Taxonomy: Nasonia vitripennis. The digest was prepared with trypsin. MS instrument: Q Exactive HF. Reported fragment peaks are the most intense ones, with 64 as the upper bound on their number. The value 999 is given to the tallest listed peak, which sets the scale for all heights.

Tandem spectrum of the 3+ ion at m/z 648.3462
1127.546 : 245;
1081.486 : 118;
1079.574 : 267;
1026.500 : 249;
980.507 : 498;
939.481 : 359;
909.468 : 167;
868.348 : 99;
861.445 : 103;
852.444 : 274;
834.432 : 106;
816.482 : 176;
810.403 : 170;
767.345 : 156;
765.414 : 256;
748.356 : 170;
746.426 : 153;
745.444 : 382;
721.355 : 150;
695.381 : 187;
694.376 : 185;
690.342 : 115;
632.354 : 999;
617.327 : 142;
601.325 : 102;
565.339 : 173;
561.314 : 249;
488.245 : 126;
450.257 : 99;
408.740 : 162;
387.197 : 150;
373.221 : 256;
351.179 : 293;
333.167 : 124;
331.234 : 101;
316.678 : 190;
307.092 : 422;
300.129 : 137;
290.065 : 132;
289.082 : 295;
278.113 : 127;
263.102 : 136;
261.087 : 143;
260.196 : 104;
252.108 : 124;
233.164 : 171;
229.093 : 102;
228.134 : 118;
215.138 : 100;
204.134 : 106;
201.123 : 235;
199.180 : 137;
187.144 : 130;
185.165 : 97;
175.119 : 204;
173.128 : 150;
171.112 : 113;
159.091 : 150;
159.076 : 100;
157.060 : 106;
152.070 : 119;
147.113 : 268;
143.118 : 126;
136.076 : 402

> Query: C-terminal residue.
Lysine (K).

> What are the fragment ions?
m/z 147.113: y(1) +K
m/z 260.196: y(2) +L
m/z 331.234: y(3) +A
m/z 565.339: y(5) +SF
m/z 694.376: y(6) +E
m/z 765.414: y(7) +A
m/z 852.444: y(8) +S
m/z 939.481: y(9) +S
m/z 1026.500: y(10) +S
m/z 1127.546: y(11) +T
m/z 252.108: b(2) +HN
m/z 351.179: b(3) +V
m/z 561.314: b(5) +PI
m/z 632.354: b(6) +A
m/z 316.678: b(6)^2
m/z 745.444: b(7) +L
m/z 373.221: b(7)^2
m/z 816.482: b(8) +A
m/z 408.740: b(8)^2
m/z 834.432: y(8)-H2O
m/z 333.167: b(3)-H2O
m/z 450.257: b(9)-H2O^2
m/z 159.076: int(SA)

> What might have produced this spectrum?
HNVPIALATSSSAESFALK
Certainty: 99%
Other possibilities: none close

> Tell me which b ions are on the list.
b2, b3, b5, b6, b7 and b8.

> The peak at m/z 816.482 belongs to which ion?
The ion observed at m/z 816.482 is b(8). It represents the first 8 residues (HNVPIALA), charge 1+.

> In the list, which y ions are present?
y1, y2, y3, y5, y6, y7, y8, y9, y10 and y11.

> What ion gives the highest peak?
You are looking at b(6) at m/z 632.354, which corresponds to the first 6 residues (HNVPIA), charge 1+.